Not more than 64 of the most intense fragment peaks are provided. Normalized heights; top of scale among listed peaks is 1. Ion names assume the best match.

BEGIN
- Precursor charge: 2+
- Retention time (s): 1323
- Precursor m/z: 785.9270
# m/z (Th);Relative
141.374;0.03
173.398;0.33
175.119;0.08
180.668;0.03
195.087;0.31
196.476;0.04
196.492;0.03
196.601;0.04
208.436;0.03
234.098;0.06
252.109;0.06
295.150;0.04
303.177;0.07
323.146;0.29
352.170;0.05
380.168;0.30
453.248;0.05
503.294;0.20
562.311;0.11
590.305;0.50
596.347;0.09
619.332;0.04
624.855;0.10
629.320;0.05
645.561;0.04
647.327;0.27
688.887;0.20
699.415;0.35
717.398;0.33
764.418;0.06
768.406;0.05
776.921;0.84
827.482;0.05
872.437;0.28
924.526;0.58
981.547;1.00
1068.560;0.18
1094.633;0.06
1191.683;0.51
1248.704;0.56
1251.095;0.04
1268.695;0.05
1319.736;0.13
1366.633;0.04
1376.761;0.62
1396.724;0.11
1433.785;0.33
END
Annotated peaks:
981.547  y9
776.921  precursor-18^2
1376.761  y14
924.526  y8
1248.704  y12
1191.683  y11
590.305  b7
699.415  y6
717.398  y15^2
1433.785  y15
195.087  b2
380.168  b5
323.146  b4
872.437  b10
647.327  b8
503.294  y4
688.887  y14^2
1068.560  b12
1319.736  y13
1396.724  b15
562.311  a7
624.855  y12^2
596.347  y11^2
175.119  y1
303.177  y2
252.109  b3
234.098  b3-18
1094.633  y10
629.320  b8-18
619.332  a8
295.150  a4
Putative IDs:
1. HGGAGPIGPQPVTVQR	confident
Calculated mass: 1569.8376 Da; Precursor error: +1.2 ppm; Matched intensity: 90%; Bonds covered: 12 of 15; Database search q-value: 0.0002; Protein's organism: Ferrimicrobium acidiphilum; Observed mass: 1569.839 Da; Order not shown by the fragments: P9-Q10, P11-V12, T13-V14

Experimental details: The origin of the sample is Ferrimicrobium acidiphilum DSM 19497. The study asks which respiratory proteins let the acidophilic actinobacterium Ferrimicrobium acidiphilum oxidise extracellular ferrous iron, combining in situ absorbance kinetics on intact cells with genomic and proteomic analysis. For the proteome, a single cell pellet was digested and fractionated offline into 12 fractions, each analysed by LC-MS/MS. Conditions of this sample: run type: fraction series; strain: DSM 19497; material: cells; fraction: basic reverse phase fraction 07. Protein cleavage by trypsin. Instrument: Orbitrap Fusion (fragmentation by HCD).